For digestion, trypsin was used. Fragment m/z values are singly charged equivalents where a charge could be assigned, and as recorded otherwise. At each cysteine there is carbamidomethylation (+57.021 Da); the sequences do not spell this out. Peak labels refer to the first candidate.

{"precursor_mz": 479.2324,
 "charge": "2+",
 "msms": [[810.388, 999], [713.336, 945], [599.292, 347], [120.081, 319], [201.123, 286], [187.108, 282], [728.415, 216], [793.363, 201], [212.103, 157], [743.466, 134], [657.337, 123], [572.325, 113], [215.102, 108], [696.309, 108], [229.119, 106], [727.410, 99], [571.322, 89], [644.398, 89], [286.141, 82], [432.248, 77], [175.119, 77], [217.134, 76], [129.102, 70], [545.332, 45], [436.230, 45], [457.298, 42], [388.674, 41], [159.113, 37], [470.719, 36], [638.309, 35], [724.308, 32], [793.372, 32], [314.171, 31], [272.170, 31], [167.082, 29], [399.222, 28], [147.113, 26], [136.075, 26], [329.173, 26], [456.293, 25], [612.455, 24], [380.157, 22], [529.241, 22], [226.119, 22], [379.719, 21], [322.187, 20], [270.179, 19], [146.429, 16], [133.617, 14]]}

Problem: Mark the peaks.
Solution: y1 = 175.119, y2 = 322.187, y3 = 436.230, y4 = 599.292, y5 = 713.336, y6 = 810.388, y5-NH3 = 696.309, y6-NH3 = 793.363, a2 = 217.134, prec-NH3++ = 470.719, int. PN = 212.103, immonium F = 120.081, immonium Y = 136.075

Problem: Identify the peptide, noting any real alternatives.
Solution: FPNYNFR
Assignment confidence: 99%

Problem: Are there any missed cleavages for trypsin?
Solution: The peptide contains none.

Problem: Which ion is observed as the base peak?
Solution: m/z 810.388 is y6: the last 6 residues (PNYNFR), charge 1+.

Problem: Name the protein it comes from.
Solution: Protein bcn92 (LOC118279831, A0A2H1V2F1, Spodoptera frugiperda), residues 24 to 30 (not unique: other genes encoding it, 1).

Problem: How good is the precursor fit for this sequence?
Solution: Error in ppm: -0.2 (calculated m/z 479.2325).